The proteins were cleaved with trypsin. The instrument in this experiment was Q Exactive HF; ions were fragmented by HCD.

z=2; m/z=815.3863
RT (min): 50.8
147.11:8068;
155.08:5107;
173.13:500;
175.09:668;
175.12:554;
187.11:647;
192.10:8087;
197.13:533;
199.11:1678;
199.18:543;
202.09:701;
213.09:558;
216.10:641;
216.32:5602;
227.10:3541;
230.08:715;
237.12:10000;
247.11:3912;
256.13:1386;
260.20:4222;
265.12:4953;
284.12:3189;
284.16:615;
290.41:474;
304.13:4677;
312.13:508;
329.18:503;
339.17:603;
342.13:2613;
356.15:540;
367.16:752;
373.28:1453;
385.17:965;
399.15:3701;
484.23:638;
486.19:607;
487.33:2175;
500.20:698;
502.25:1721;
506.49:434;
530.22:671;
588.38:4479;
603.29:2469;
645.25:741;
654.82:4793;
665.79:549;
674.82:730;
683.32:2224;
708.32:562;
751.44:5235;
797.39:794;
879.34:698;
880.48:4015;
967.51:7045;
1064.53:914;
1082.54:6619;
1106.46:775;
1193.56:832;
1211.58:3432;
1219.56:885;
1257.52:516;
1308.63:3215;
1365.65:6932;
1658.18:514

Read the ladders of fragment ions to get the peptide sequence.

The neutral mass is 1628.758 Da for the 2+ precursor at m/z 815.3863.

y ladder, starting at 19.018 for water plus a proton, read from the C-terminus:
y1 147.11: +128.09 = K
y2 260.20: +113.09 = L/I
y3 373.28: +113.08 = L/I
y4 487.33: +114.05 = N
y5 588.38: +101.05 = T
y6 751.44: +163.06 = Y
y7 880.48: +129.04 = E
y8 967.51: +87.03 = S
y9 1082.54: +115.03 = D
y10 1211.58: +129.04 = E
y11 1308.63: +97.05 = P
y12 1365.65: +57.02 = G
What is left from the last y ion to MH+: 264.12 = possibly T + Y (order not shown)

In the b series, reading runs from the N-terminus and begins at a proton (1.007):
b2 265.12: +264.11 = possibly T + Y (order not shown)
b(n) 879.34: +614.22 = an unread stretch

So far the sequence reads (264.11 Da)GPEDSEYTNLLK, with masses in place of the unread parts. Leu and Ile weigh the same, so both are written L.

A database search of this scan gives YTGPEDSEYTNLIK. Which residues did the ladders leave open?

- YT: calculated 264.111, observed 264.11
Its calculated mass is 1628.757 Da, and the precursor gives 1628.758.

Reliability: 99%
Peak assignments: 147.11 = y1; 155.08 = internal GP; 199.11 = internal PE-CO; 216.10 = internal TN; 227.10 = internal PE; 237.12 = a2; 247.11 = b2-H2O; 256.13 = internal TGP; 260.20 = y2; 265.12 = b2; 284.12 = internal GPE; 304.13 = b3-H2O; 329.18 = internal TNL; 342.13 = internal PED; 373.28 = y3; 385.17 = internal TGPE; 399.15 = internal GPED; 487.33 = y4; 588.38 = y5; 645.25 = b6-H2O; 654.82 = y11^2; 674.82 = y12-NH3^2; 751.44 = y6; 879.34 = b8; 880.48 = y7; 967.51 = y8; 1064.53 = y9-H2O; 1082.54 = y9; 1193.56 = y10-H2O; 1211.58 = y10; 1308.63 = y11; 1365.65 = y12